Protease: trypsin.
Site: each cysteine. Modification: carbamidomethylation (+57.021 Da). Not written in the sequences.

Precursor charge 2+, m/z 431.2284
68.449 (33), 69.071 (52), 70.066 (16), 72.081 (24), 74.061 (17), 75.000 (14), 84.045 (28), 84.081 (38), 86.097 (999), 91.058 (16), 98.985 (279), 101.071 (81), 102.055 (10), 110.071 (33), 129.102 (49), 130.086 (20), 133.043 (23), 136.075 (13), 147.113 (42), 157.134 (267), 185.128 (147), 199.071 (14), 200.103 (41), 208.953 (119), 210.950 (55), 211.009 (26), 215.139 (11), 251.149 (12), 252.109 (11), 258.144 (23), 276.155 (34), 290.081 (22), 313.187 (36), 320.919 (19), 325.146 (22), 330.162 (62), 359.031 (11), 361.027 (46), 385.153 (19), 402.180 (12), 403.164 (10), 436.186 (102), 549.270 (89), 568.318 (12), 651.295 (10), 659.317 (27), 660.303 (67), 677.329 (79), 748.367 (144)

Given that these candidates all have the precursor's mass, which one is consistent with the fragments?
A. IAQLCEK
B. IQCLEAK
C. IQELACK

A - IAQLCEK. Matched b and y ions: 8 for A, 3 for B and 2 for C.

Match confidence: near certain, 99%
Annotation: 147.113 (y1+), 276.155 (y2+), 436.186 (y3+), 549.270 (y4+), 677.329 (y5+), 748.367 (y6+), 185.128 (b2+), 313.187 (b3+), 129.102 (y1-H2O+), 130.086 (y1-NH3+), 258.144 (y2-H2O+), 659.317 (y5-H2O+), 660.303 (y5-NH3+), 330.162 (y5-H2O++), 157.134 (a2+), 200.103 (internal AQ), 290.081 (internal CE), 385.153 (internal LCE-H2O), 402.180 (internal QLC), 403.164 (internal LCE), 84.045 (immonium E-H2O), 84.081 (immonium K-NH3), 86.097 (immonium L/I), 101.071 (immonium Q), 102.055 (immonium E), 133.043 (immonium C(cam))